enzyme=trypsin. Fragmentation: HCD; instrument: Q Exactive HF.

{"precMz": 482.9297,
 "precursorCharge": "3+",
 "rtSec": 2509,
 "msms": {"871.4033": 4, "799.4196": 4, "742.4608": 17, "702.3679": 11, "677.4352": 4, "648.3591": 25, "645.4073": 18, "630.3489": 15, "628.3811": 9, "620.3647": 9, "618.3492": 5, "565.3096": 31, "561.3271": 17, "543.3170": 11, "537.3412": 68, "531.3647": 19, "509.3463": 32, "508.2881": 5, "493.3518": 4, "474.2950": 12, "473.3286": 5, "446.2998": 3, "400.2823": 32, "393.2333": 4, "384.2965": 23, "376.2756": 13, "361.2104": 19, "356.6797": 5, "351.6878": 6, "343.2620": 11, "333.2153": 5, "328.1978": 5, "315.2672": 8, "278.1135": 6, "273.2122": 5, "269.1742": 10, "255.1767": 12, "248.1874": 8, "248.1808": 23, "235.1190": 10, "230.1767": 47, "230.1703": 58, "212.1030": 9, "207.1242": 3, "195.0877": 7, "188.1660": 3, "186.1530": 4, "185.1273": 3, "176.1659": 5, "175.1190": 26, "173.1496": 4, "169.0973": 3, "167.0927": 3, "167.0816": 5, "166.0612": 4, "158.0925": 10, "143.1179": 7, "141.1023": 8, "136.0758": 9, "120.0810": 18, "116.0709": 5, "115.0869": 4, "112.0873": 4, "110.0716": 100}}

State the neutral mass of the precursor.
The m/z less the proton mass (1.00728), all multiplied by 3, is 1445.767 Da.

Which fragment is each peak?
175.12,y1 +R
508.29,y4 +YGI
565.31,y5 +G
702.37,y6 +H
351.69,y6++
799.42,y7 +P
361.21,b1 +[TMT6plex]-M
474.30,b2 +I
561.33,b3 +S
648.36,b4 +S
158.09,y1-NH3
328.20,y3-NH3
543.32,b3-H2O
630.35,b4-H2O
333.22,a1
446.30,a2
620.36,a4
278.11,int(GYG)
110.07,imm(H)
112.09,imm(R-NH3)
136.08,imm(Y)
230.17,intact tag

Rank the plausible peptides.
[TMT6plex]-MISSPHGYGIR
ID confidence: near certain, 99%
Other possibilities: none close

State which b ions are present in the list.
b1, b2, b3 and b4.

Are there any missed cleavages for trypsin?
No site was missed.

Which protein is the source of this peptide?
DDB1- and CUL4-associated factor 10 (DCAF10, Q5QP82), residues 486 to 496.

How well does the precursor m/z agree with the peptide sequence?
The calculated m/z equals 482.9290; accordingly, the error equals +1.4 ppm.